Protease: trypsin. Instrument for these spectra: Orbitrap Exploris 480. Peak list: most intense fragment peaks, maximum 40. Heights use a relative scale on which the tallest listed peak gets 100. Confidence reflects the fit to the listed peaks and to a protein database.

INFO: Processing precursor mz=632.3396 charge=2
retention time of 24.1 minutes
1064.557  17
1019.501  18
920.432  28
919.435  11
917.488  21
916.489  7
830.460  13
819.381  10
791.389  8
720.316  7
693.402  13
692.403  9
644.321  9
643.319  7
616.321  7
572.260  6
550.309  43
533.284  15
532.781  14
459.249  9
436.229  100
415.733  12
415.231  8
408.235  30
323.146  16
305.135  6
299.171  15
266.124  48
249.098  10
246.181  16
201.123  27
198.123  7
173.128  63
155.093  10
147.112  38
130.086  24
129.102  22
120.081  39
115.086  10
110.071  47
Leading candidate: SLFSHAFEVVK
ID confidence: 0.99
Competing matches: none found
Intensity explained: 39%; Bonds covered: 8 of 10; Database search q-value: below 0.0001; Measured neutral mass: 1262.665 Da; Order not fixed by the main ion series: S1-L2, F7-E8
Fragment matches:
1064.557  17 none
1019.501  18 none
920.432  28 none
919.435  11 b8
917.488  21 none
916.489  7 y8
830.460  13 none
819.381  10 none
791.389  8 none
720.316  7 none
693.402  13 none
692.403  9 y6
644.321  9 none
643.319  7 b6
616.321  7 none
572.260  6 none
550.309  43 none
533.284  15 none
532.781  14 none
459.249  9 none
436.229  100 none
415.733  12 none
415.231  8 y7^2+
408.235  30 none
323.146  16 none
305.135  6 none
299.171  15 none
266.124  48 none
249.098  10 none
246.181  16 y2
201.123  27 b2
198.123  7 none
173.128  63 a2
155.093  10 none
147.112  38 y1
130.086  24 y1-NH3
129.102  22 y1-H2O
120.081  39 immonium F
115.086  10 none
110.071  47 immonium H